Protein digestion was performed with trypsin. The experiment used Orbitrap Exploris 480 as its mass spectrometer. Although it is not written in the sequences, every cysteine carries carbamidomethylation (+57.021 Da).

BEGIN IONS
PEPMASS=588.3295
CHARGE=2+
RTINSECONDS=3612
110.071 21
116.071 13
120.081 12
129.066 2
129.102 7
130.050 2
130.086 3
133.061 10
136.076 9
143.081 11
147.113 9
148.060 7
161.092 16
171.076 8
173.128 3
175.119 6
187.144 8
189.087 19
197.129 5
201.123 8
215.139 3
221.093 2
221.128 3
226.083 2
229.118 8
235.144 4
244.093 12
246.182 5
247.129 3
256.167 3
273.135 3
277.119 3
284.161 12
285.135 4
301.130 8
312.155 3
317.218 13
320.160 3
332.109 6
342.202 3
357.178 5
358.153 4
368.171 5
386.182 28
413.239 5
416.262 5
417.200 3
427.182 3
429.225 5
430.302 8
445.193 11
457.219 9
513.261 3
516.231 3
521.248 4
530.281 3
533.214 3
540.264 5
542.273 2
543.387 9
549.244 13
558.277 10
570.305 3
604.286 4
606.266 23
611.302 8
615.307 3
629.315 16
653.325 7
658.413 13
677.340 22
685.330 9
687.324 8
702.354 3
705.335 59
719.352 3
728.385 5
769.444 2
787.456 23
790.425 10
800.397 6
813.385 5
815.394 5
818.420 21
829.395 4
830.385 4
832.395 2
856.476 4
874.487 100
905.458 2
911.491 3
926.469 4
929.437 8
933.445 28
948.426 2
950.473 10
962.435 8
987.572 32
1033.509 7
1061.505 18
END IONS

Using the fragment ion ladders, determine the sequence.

The neutral mass of the precursor (m/z 588.3295, 2+) is 1174.644 Da.

y series, C-terminal residue first, counted from water plus a proton (19.018):
y1 147.113: +128.095 = K
y2 246.182: +99.069 = V
y3 317.218: +71.036 = A
y4 430.302: +113.084 = L/I
y5 543.387: +113.085 = L/I
y6 658.413: +115.026 = D
y7 787.456: +129.043 = E
y8 874.487: +87.031 = S
y9 987.572: +113.085 = L/I
Taking the last y ion from MH+ leaves 188.08 = possibly G + M, or S + T

Reading, N- to C-terminus: (188.08 Da)LSEDLLAVK (unresolved stretches are given as masses). L is written for L/I.

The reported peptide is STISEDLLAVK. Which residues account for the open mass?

188.08 Da is ST, whose residues add up to 188.080.
The peptide's calculated mass is 1174.645 Da.

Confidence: near certain
Ion assignments: y1 at 147.113, y2 at 246.182, y3 at 317.218, y4 at 430.302, y5 at 543.387, y6 at 658.413, y7 at 787.456, y8 at 874.487, y9 at 987.572, b2 at 189.087, y1-H2O at 129.102, y1-NH3 at 130.086, y7-H2O at 769.444, y8-H2O at 856.476, b2-H2O at 171.076, b3-H2O at 284.161, a2 at 161.092, SED internal at 332.109, DLL internal at 342.202, DLLA internal at 413.239, ISED internal at 445.193